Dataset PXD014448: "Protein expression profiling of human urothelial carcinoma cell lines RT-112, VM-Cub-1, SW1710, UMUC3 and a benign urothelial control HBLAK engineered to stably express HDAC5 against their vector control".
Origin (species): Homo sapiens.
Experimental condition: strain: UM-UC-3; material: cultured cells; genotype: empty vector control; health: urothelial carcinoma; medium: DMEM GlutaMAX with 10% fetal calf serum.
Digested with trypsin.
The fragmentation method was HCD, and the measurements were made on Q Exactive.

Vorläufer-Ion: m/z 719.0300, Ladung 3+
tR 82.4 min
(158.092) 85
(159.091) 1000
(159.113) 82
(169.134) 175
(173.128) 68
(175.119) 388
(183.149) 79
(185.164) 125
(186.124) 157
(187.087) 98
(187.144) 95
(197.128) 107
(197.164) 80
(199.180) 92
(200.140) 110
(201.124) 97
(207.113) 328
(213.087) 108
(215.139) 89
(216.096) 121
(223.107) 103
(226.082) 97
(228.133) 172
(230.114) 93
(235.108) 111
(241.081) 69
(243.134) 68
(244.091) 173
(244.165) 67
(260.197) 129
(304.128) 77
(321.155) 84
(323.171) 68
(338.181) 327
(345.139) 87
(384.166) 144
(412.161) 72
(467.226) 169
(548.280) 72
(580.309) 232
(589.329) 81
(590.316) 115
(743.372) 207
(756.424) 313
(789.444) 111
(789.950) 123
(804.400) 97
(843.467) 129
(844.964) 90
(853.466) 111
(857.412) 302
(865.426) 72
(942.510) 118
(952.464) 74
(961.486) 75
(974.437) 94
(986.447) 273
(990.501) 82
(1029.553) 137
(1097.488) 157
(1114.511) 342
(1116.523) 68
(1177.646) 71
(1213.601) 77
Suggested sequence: [Carbamidomethyl]-KLLTQDWVQENYLEYR - 0.85
PTMs: carbamidomethylation on the N-terminus
Formula: C98H147N25O30
Precursor error: -3.0 ppm
Cleavages seen: 11 of 15
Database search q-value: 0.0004
Measured neutral mass: 2154.068 Da
Stretches of unproven order: L2-D6
Peak assignments:
(158.092) 85 = y1-NH3+
(159.091) 1000 = immonium W
(159.113) 82 = ?
(169.134) 175 = ?
(173.128) 68 = ?
(175.119) 388 = y1+
(183.149) 79 = ?
(185.164) 125 = ?
(186.124) 157 = b1+
(187.087) 98 = ?
(187.144) 95 = int. LT-CO
(197.128) 107 = int. LT-H2O
(197.164) 80 = ?
(199.180) 92 = ?
(200.140) 110 = int. VQ-CO
(201.124) 97 = ?
(207.113) 328 = ?
(213.087) 108 = ?
(215.139) 89 = int. LT
(216.096) 121 = int. QD-CO
(223.107) 103 = ?
(226.082) 97 = ?
(228.133) 172 = int. VQ
(230.114) 93 = int. TQ
(235.108) 111 = ?
(241.081) 69 = ?
(243.134) 68 = int. LE
(244.091) 173 = int. QD
(244.165) 67 = ?
(260.197) 129 = ?
(304.128) 77 = ?
(321.155) 84 = y2-NH3+
(323.171) 68 = ?
(338.181) 327 = y2+
(345.139) 87 = int. TQD
(384.166) 144 = ?
(412.161) 72 = ?
(467.226) 169 = y3+
(548.280) 72 = ?
(580.309) 232 = y4+
(589.329) 81 = ?
(590.316) 115 = ?
(743.372) 207 = y5+
(756.424) 313 = b6+
(789.444) 111 = ?
(789.950) 123 = ?
(804.400) 97 = ?
(843.467) 129 = ?
(844.964) 90 = ?
(853.466) 111 = ?
(857.412) 302 = y6+
(865.426) 72 = ?
(942.510) 118 = b7+
(952.464) 74 = ?
(961.486) 75 = ?
(974.437) 94 = ?
(986.447) 273 = y7+
(990.501) 82 = ?
(1029.553) 137 = ?
(1097.488) 157 = y8-NH3+
(1114.511) 342 = y8+
(1116.523) 68 = ?
(1177.646) 71 = ?
(1213.601) 77 = y9+